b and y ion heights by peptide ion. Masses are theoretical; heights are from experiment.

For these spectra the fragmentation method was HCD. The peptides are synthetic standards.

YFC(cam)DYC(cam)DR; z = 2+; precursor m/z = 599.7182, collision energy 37
m=175.119 h=46 [y1]
m=290.146 h=9 [y2]
m=311.139 h=8 [b2]
m=444.652 h=2 [y6^2]
m=450.177 h=18 [y3]
m=471.170 h=2 [b3]
m=586.197 h=1 [b4]
m=613.240 h=84 [y4]
m=728.267 h=50 [y5]
m=888.297 h=100 [y6]
m=1035.366 h=24 [y7]

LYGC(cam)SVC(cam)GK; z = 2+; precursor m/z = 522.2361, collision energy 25
m=147.113 h=1 [y1]
m=204.134 h=3 [y2]
m=277.155 h=21 [b2]
m=334.176 h=3 [b3]
m=364.165 h=5 [y3]
m=384.162 h=2 [y7^2]
m=463.233 h=2 [y4]
m=465.694 h=15 [y8^2]
m=494.207 h=1 [b4]
m=550.265 h=7 [y5]
m=710.296 h=6 [y6]
m=767.317 h=100 [y7]
m=930.381 h=21 [y8]

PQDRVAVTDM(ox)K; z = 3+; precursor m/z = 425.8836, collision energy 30
m=147.113 h=30 [y1]
m=226.119 h=20 [b2]
m=249.127 h=18 [b4^2]
m=294.148 h=100 [y2]
m=298.661 h=13 [b5^2]
m=334.180 h=70 [b6^2]
m=341.146 h=4 [b3]
m=383.714 h=31 [b7^2]
m=409.175 h=7 [y3]
m=434.238 h=16 [b8^2]
m=468.253 h=7 [y8^2]
m=491.751 h=95 [b9^2]
m=497.247 h=7 [b4]
m=510.223 h=20 [y4]
m=525.766 h=23 [y9^2]
m=589.795 h=58 [y10^2]
m=596.315 h=4 [b5]
m=609.291 h=8 [y5]
m=667.352 h=42 [b6]
m=680.328 h=3 [y6]
m=766.421 h=25 [b7]
m=982.495 h=17 [b9]

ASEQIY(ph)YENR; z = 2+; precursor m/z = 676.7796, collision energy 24
m=159.076 h=5 [b2]
m=175.119 h=4 [y1]
m=288.119 h=6 [b3]
m=289.162 h=10 [y2]
m=416.178 h=25 [b4]
m=418.204 h=8 [y3]
m=469.194 h=9 [y6^2]
m=529.262 h=18 [b5]
m=533.224 h=25 [y7^2]
m=581.268 h=28 [y4]
m=597.745 h=19 [y8^2]
m=641.261 h=11 [y9^2]
m=772.291 h=6 [b6]
m=824.297 h=100 [y5]
m=935.355 h=2 [b7]
m=937.382 h=53 [y6]
m=1064.397 h=3 [b8]
m=1065.440 h=9 [y7]
m=1194.483 h=4 [y8]

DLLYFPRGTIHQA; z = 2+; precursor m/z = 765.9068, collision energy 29
m=218.114 h=44 [y2]
m=229.118 h=100 [b2]
m=342.202 h=98 [b3]
m=355.172 h=48 [y3]
m=440.243 h=6 [y8^2]
m=468.257 h=3 [y4]
m=505.266 h=31 [b4]
m=513.778 h=13 [y9^2]
m=532.282 h=2 [b9^2]
m=595.309 h=26 [y10^2]
m=626.326 h=5 [y6]
m=651.851 h=35 [y11^2]
m=657.354 h=56 [b11^2]
m=708.393 h=18 [y12^2]
m=721.383 h=63 [b12^2]
m=782.427 h=3 [y7]
m=879.480 h=81 [y8]
m=905.488 h=5 [b7]
m=1026.548 h=60 [y9]
m=1063.557 h=10 [b9]
m=1176.641 h=74 [b10]
m=1189.611 h=50 [y10]
m=1302.695 h=10 [y11]
m=1313.700 h=48 [b11]

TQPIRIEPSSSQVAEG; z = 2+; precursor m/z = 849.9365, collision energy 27
m=205.082 h=12 [y2]
m=230.114 h=100 [b2]
m=276.119 h=16 [y3]
m=327.166 h=1 [b3]
m=375.187 h=9 [y4]
m=440.250 h=3 [b4]
m=503.246 h=4 [y5]
m=555.301 h=4 [b10^2]
m=596.352 h=7 [b5]
m=598.817 h=8 [b11^2]
m=662.846 h=53 [b12^2]
m=709.436 h=12 [b6]
m=712.381 h=65 [b13^2]
m=735.383 h=14 [y14^2]
m=747.899 h=33 [b14^2]
m=812.420 h=17 [b15^2]
m=838.478 h=88 [b7]
m=861.395 h=26 [y9]
m=935.531 h=3 [b8]
m=990.437 h=2 [y10]
m=1022.563 h=9 [b9]
m=1109.595 h=13 [b10]
m=1196.627 h=18 [b11]
m=1259.623 h=7 [y12]
m=1324.686 h=38 [b12]
m=1423.754 h=26 [b13]
m=1469.759 h=43 [y14]
m=1494.791 h=8 [b14]

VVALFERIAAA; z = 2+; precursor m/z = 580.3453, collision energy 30
m=161.092 h=12 [y2]
m=199.144 h=50 [b2]
m=270.181 h=36 [b3]
m=383.265 h=5 [b4]
m=408.242 h=6 [b7^2]
m=501.314 h=6 [y5]
m=630.357 h=17 [y6]
m=777.425 h=52 [y7]
m=815.477 h=7 [b7]
m=890.509 h=28 [y8]
m=928.561 h=4 [b8]
m=961.547 h=100 [y9]
m=999.599 h=12 [b9]
m=1060.615 h=8 [y10]

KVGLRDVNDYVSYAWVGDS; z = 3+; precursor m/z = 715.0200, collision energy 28
m=106.050 h=12 [y1]
m=221.077 h=16 [y2]
m=278.098 h=8 [y3]
m=377.167 h=18 [y4]
m=499.275 h=2 [b9^2]
m=563.246 h=3 [y5]
m=580.807 h=7 [b10^2]
m=630.341 h=14 [b11^2]
m=673.857 h=20 [b12^2]
m=755.388 h=17 [b13^2]
m=790.907 h=100 [b14^2]
m=883.947 h=50 [b15^2]
m=933.481 h=21 [b16^2]
m=961.992 h=4 [b17^2]
m=1019.505 h=5 [b18^2]

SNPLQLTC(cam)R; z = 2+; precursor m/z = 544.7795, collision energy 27
m=175.119 h=2 [y1]
m=202.082 h=17 [b2]
m=299.135 h=5 [b3]
m=335.150 h=2 [y2]
m=412.219 h=3 [b4]
m=436.197 h=10 [y3]
m=444.242 h=100 [y7^2]
m=501.263 h=2 [y8^2]
m=549.281 h=20 [y4]
m=677.340 h=32 [y5]
m=790.424 h=9 [y6]
m=887.477 h=37 [y7]

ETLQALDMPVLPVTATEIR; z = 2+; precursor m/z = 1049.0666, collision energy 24
m=175.119 h=2 [y1]
m=231.098 h=1 [b2]
m=288.203 h=2 [y2]
m=344.182 h=1 [b3]
m=417.246 h=2 [y3]
m=472.240 h=8 [b4]
m=518.293 h=3 [y4]
m=543.277 h=14 [b5]
m=589.330 h=3 [y5]
m=598.356 h=1 [y11^2]
m=656.361 h=11 [b6]
m=690.378 h=5 [y6]
m=771.388 h=18 [b7]
m=877.479 h=3 [y16^2]
m=886.499 h=45 [y8]
m=902.429 h=20 [b8]
m=999.583 h=11 [y9]
m=1098.550 h=4 [b10]
m=1098.652 h=2 [y10]
m=1195.704 h=100 [y11]
m=1211.634 h=5 [b11]
m=1326.745 h=20 [y12]
m=1441.772 h=28 [y13]
m=1554.856 h=12 [y14]
m=1625.893 h=7 [y15]

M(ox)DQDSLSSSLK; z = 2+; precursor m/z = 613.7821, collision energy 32
m=147.113 h=36 [y1]
m=260.197 h=15 [y2]
m=263.070 h=57 [b2]
m=347.229 h=21 [y3]
m=391.128 h=29 [b3]
m=434.261 h=32 [y4]
m=482.751 h=2 [y9^2]
m=506.155 h=16 [b4]
m=521.293 h=80 [y5]
m=593.187 h=6 [b5]
m=634.377 h=40 [y6]
m=706.271 h=3 [b6]
m=721.409 h=60 [y7]
m=836.436 h=100 [y8]
m=964.495 h=48 [y9]
m=1079.521 h=38 [y10]

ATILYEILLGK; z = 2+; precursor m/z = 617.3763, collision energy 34
m=147.113 h=5 [y1]
m=173.092 h=24 [b2]
m=204.134 h=29 [y2]
m=286.176 h=17 [b3]
m=317.218 h=40 [y3]
m=399.260 h=7 [b4]
m=430.302 h=32 [y4]
m=474.792 h=1 [y8^2]
m=543.386 h=22 [y5]
m=672.429 h=32 [y6]
m=691.366 h=2 [b6]
m=804.450 h=1 [b7]
m=835.492 h=100 [y7]
m=948.576 h=71 [y8]
m=1061.661 h=16 [y9]